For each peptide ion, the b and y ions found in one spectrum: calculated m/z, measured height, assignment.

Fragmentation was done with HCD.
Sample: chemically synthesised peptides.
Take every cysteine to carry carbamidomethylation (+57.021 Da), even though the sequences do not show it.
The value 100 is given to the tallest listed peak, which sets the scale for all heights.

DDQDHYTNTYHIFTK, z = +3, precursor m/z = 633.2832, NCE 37
  147.113:80 [y1]
  231.061:37 [b2]
  248.160:80 [y2]
  323.190:37 [y5(2+)]
  359.120:7 [b3]
  395.229:100 [y3]
  404.721:10 [y6(2+)]
  455.245:5 [y7(2+)]
  474.147:7 [b4]
  508.313:61 [y4]
  545.707:8 [b9(2+)]
  611.206:49 [b5]
  644.322:5 [y10(2+)]
  645.372:66 [y5]
  695.768:22 [b11(2+)]
  752.310:8 [b12(2+)]
  774.269:31 [b6]
  808.435:29 [y6]
  875.317:27 [b7]
  909.483:14 [y7]
  989.360:27 [b8]
  1023.526:5 [y8]
  1090.407:19 [b9]
  1124.573:12 [y9]
  1253.471:25 [b10]
  1287.637:7 [y10]

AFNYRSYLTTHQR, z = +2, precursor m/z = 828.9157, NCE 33
  175.119:100 [y1]
  219.113:50 [b2]
  303.178:33 [y2]
  333.156:33 [b3]
  440.236:17 [y3]
  541.284:17 [y4]
  642.332:33 [y5]
  652.320:17 [b5]
  755.416:17 [y6]
  918.479:17 [y7]
  1005.511:67 [y8]
  1217.595:33 [b10]

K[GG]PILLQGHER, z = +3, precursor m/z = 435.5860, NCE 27
  175.119:24 [y1]
  221.114:19 [y3(2+)]
  249.625:21 [y4(2+)]
  283.687:6 [b4(2+)]
  304.162:11 [y2]
  313.654:10 [y5(2+)]
  340.198:5 [b2]
  370.196:13 [y6(2+)]
  426.738:14 [y7(2+)]
  441.220:14 [y3]
  453.282:30 [b3]
  483.280:15 [y8(2+)]
  498.242:100 [y4]
  531.806:90 [y9(2+)]
  566.366:81 [b4]
  626.300:62 [y5]
  679.450:36 [b5]
  739.385:28 [y6]
  852.469:36 [y7]
  965.553:9 [y8]

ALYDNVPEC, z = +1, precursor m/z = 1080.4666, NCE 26
  179.048:5 [y1]
  308.091:4 [y2]
  405.144:100 [y3]
  504.212:5 [y4]
  577.262:8 [b5]
  676.330:43 [b6]

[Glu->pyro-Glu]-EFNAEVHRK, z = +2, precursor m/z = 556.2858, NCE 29
  147.113:10 [y1]
  259.108:8 [b2]
  270.174:3 [y4(2+)]
  303.214:34 [y2]
  334.696:7 [y5(2+)]
  370.214:23 [y6(2+)]
  373.151:100 [b3]
  427.236:28 [y7(2+)]
  440.273:71 [y3]
  444.188:58 [b4]
  483.233:19 [b8(2+)]
  500.770:4 [y8(2+)]
  539.341:73 [y4]
  573.230:33 [b5]
  668.384:52 [y5]
  672.299:4 [b6]
  739.421:21 [y6]
  809.358:12 [b7]
  853.464:5 [y7]
  965.459:9 [b8]

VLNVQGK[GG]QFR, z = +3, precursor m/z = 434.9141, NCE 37
  175.119:30 [y1]
  213.160:16 [b2]
  322.187:26 [y2]
  327.203:16 [b3]
  346.696:4 [y4(2+)]
  426.271:2 [b4]
  450.246:36 [y3]
  488.770:3 [y7(2+)]
  692.384:27 [y4]
  749.405:100 [y5]
  877.464:85 [y6]
  976.532:23 [y7]
  1090.575:5 [y8]

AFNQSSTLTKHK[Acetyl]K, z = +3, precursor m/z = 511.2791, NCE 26
  147.113:2 [y1]
  219.113:14 [b2]
  317.218:1 [y2]
  333.156:2 [b3]
  454.277:2 [y3]
  492.795:4 [y8(2+)]
  536.311:20 [y9(2+)]
  600.341:15 [y10(2+)]
  657.362:100 [y11(2+)]
  683.420:2 [y5]
  730.896:9 [y12(2+)]
  984.584:2 [y8]
  1071.616:3 [y9]

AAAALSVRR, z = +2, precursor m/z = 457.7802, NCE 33
  143.081:47 [b2]
  175.119:100 [y1]
  214.119:42 [b3]
  285.156:16 [b4]
  351.224:16 [y6(2+)]
  386.743:32 [y7(2+)]
  422.262:21 [y8(2+)]
  517.320:21 [y4]
  630.405:16 [y5]
  701.442:11 [y6]
  740.441:16 [b8]
  772.479:5 [y7]

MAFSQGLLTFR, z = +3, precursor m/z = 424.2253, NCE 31
  175.119:82 [y1]
  203.085:55 [b2]
  322.187:21 [y2]
  350.153:21 [b3]
  423.235:58 [y3]
  437.185:16 [b4]
  536.319:100 [y4]
  622.265:18 [b6]
  649.403:13 [y5]
  706.425:37 [y6]
  921.515:16 [y8]

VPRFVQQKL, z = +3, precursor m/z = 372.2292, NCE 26
  132.102:2 [y1]
  260.197:7 [y2]
  388.255:2 [y3]
  459.780:4 [y7(2+)]
  500.298:23 [b4]
  508.306:100 [y8(2+)]
  516.314:2 [y4]
  599.366:2 [b5]